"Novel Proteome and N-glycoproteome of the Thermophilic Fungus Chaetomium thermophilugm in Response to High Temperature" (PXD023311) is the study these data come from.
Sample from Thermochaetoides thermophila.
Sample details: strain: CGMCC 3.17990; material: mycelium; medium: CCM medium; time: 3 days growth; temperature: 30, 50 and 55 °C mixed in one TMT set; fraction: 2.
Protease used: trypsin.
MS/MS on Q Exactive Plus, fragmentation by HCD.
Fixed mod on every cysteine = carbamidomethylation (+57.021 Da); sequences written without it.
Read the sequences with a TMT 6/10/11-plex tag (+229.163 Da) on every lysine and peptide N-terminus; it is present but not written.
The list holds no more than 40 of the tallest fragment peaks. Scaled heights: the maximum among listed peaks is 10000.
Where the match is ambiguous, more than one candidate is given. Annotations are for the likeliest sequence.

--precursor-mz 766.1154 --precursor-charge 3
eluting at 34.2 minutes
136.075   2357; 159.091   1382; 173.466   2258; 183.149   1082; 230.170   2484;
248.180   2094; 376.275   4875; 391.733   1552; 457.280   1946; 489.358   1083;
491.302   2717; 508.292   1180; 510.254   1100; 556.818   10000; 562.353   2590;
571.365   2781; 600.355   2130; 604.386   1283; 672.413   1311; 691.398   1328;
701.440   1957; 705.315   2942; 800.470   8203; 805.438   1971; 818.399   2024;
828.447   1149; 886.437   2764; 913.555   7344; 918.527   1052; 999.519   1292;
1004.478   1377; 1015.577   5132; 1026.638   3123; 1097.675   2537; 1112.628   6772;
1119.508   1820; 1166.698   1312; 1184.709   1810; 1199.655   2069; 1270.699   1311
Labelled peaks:
  376.275 y1 +K
  562.353 y2 +W
  691.398 y3 +E
  805.438 y4 +N
  918.527 y5 +L
  1015.577 y6 +P
  508.292 y6^2
  1112.628 y7 +P
  556.818 y7^2
  1199.655 y8 +S
  1270.699 y9 +A
  571.365 b3 +EIV
  672.413 b4 +T
  800.470 b5 +Q
  913.555 b6 +L
  1026.638 b7 +L
  1097.675 b8 +A
  1184.709 b9 +S
  1166.698 b9-H2O
  159.091 Imm-W
  230.170 intact tag
Best hit: EIVTQLLASPPLNEWK, 99%
Modified residues: only the fixed ones
Formula: C101[13C]8H176N22[15N]2O29
Monoisotopic mass: 2295.3244 Da
Error: -0.0 ppm
Share of listed intensity explained: 67%
Backbone bonds with an ion: 13 of 15
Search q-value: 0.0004
Observed mass: 2295.324 Da
Order not fixed by the main ion series: E1-V3